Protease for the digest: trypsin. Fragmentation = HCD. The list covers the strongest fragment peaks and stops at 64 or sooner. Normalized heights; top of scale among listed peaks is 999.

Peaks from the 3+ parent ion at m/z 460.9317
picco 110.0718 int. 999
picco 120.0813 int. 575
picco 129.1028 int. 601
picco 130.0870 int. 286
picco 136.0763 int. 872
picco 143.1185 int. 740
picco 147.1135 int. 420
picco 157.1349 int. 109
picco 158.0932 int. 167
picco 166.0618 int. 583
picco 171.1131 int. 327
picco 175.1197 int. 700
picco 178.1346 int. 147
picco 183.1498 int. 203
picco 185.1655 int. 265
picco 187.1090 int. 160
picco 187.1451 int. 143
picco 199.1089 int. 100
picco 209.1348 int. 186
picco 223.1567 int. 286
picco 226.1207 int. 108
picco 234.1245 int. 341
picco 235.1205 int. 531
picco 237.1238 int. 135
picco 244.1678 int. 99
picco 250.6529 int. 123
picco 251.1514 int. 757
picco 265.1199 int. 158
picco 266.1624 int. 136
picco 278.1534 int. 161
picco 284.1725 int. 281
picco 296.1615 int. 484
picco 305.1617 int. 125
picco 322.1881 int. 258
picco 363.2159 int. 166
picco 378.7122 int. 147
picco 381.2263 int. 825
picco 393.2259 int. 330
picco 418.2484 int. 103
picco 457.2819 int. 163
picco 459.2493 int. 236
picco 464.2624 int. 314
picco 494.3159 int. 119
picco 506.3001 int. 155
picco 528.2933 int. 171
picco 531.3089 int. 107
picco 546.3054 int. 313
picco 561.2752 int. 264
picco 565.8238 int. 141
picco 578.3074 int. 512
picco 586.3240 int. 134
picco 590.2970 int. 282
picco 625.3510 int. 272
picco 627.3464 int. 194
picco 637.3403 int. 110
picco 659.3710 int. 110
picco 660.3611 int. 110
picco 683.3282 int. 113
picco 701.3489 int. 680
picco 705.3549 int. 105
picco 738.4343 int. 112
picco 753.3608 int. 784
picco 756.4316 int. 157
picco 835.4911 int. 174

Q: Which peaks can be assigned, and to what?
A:
147.1135: y1
284.1725: y2
381.2263: y3
494.3159: y4
625.3510: y5
738.4343: y6
835.4911: y7
418.2484: y7 2+
565.8238: y10 2+
251.1514: b2
546.3054: b5
129.1028: y1-H2O
130.0870: y1-NH3
266.1624: y2-H2O
363.2159: y3-H2O
528.2933: b5-H2O
223.1567: a2
278.1534: int(PPT-H2O)
296.1615: int(PPT)
506.3001: int(PPTPL)
637.3403: int(PPTPLM)
110.0718: imm(H)

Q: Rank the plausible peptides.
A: LHPPTPLMLPHK (0.99)
Likely interfering peptide: KGISAEDVNAAFR [z=3] - y1 175.1197, y2 322.1881, y3 393.2259, b5 457.2819, y4 464.2624, y5 578.3074, b6 586.3240, b7 701.3489